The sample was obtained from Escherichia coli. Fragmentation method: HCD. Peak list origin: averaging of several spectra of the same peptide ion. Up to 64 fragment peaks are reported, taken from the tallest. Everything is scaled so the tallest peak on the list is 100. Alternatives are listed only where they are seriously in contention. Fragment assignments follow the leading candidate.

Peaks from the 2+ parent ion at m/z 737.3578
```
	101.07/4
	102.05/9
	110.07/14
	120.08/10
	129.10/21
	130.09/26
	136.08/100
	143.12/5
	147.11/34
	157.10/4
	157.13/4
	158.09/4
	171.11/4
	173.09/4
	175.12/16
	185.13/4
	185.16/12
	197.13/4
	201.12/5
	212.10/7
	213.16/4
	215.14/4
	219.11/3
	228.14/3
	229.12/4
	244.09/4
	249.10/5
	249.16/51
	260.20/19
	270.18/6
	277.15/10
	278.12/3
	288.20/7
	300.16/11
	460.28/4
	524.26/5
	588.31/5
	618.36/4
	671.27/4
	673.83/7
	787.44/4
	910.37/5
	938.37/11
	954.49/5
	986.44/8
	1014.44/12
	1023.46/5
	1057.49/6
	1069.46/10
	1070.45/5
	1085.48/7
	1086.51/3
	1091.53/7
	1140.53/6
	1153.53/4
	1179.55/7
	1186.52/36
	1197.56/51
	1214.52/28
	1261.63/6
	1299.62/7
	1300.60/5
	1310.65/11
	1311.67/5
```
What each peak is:
147.11  y1 +K
260.20  y2 +I
954.49  y8
1140.53  y10 +GE
1197.56  y11 +G
1310.65  y12 +L
277.15  b2 +YL
671.27  b6
1014.44  b9 +LTE
1085.48  b10 +A
1214.52  b11 +E
129.10  y1-H2O
130.09  y1-NH3
1179.55  y11-H2O
249.16  a2
986.44  a9
1057.49  a10
1186.52  a11
143.12  internal LG-CO
171.11  internal LG
197.13  internal LT-H2O
215.14  internal LT
228.14  internal LGG
244.09  internal GGE
102.05  Imm-E
136.08  Imm-Y
1311.67  y12 13C
Assignment: YLGGEELTEAEIK, carrying a sodium ion in place of a proton (+21.982 Da) at an undetermined site
Probability: 99%
Lower-ranked matches: none
Taxon: Escherichia coli